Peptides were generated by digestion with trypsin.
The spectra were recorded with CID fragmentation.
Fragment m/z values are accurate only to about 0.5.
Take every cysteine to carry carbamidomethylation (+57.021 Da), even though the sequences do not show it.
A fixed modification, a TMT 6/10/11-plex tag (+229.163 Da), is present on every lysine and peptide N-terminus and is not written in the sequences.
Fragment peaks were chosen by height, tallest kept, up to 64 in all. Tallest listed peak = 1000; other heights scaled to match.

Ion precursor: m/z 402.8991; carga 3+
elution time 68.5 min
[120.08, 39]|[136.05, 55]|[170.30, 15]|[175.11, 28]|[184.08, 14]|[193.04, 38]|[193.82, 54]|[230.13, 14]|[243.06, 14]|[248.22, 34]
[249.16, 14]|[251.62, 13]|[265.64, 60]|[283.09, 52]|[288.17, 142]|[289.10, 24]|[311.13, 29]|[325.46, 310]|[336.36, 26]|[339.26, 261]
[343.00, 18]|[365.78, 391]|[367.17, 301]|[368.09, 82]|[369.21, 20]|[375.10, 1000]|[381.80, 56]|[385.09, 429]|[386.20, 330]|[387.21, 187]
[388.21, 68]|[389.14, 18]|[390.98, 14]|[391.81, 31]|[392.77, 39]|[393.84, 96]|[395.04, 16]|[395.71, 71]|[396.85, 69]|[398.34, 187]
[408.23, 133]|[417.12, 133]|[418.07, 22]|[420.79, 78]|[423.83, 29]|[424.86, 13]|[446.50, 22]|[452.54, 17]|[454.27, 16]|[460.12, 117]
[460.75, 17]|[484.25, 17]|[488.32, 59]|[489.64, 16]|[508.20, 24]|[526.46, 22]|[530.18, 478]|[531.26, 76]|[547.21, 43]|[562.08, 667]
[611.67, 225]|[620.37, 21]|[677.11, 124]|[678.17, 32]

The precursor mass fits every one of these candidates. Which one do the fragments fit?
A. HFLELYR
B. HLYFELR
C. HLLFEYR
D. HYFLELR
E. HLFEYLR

Choice D, HYFLELR.

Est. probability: 0.98
Matched peaks:
| m/z | ion |
|---|---|
| 175.11 | y1 |
| 288.17 | y2 |
| 417.12 | y3 |
| 420.79 | y6²⁺ |
| 367.17 | b1 |
| 395.71 | b4²⁺ |
| 460.12 | b5²⁺ |
| 530.18 | y4 or b2 |
| 677.11 | b3 or y5 |
| 120.08 | F immonium |
| 136.05 | Y immonium |
| 368.09 | b1 M+1 |
| 418.07 | y3 M+1 |